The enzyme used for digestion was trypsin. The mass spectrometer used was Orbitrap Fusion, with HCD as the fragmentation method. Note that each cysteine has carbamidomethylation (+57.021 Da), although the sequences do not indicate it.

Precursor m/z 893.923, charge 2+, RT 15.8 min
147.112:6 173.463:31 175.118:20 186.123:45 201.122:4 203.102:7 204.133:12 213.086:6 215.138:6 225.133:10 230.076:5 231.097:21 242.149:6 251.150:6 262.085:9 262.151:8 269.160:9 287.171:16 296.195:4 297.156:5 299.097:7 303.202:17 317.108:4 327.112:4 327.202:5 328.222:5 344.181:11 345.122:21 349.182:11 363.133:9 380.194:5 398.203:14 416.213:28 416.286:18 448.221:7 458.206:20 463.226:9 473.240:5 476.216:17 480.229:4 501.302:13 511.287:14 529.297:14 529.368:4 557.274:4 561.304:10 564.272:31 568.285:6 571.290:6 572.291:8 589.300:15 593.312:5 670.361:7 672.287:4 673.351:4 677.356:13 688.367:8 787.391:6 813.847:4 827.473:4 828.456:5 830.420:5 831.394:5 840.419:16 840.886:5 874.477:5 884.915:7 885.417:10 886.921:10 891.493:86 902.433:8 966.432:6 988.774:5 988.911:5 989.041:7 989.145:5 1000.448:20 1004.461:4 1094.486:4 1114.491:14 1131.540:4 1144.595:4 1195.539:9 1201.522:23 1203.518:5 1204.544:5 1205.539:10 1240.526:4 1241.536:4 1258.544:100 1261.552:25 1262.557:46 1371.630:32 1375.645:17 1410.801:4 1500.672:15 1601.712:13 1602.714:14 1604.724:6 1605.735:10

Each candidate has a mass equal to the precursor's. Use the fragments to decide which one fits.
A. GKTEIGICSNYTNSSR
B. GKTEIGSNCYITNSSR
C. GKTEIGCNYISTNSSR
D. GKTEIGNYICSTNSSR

B. b and y ions matched: 14 for A, 20 for B, 14 for C and 14 for D.

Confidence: confident
Ion assignments: 1258.544 is y11, 186.123 is b2, 1371.630 is y12, 564.272 is y5, 416.213 is b4, 1201.522 is y10, 231.097 is TE internal, 1000.448 is y8, 175.118 is y1, 287.171 is b3, 840.419 is y7, 1500.672 is y13, 1114.491 is y9, 529.297 is b5, 511.287 is b5-H2O, 398.203 is b4-H2O, 1602.714 is y14 iso1, 501.302 is a5, 1601.712 is y14, 677.356 is y6, 344.181 is TEI internal, 349.182 is y3, 885.417 is prec-H2O^2+ iso1, 463.226 is y4, 269.160 is b3-H2O, 262.151 is y2, 884.915 is prec-H2O^2+, 203.102 is TE-CO internal, 213.086 is TE-H2O internal, 215.138 is IT internal, 787.391 is b8, 673.351 is b7, 1241.536 is y11-H2O iso1, 1240.526 is y11-H2O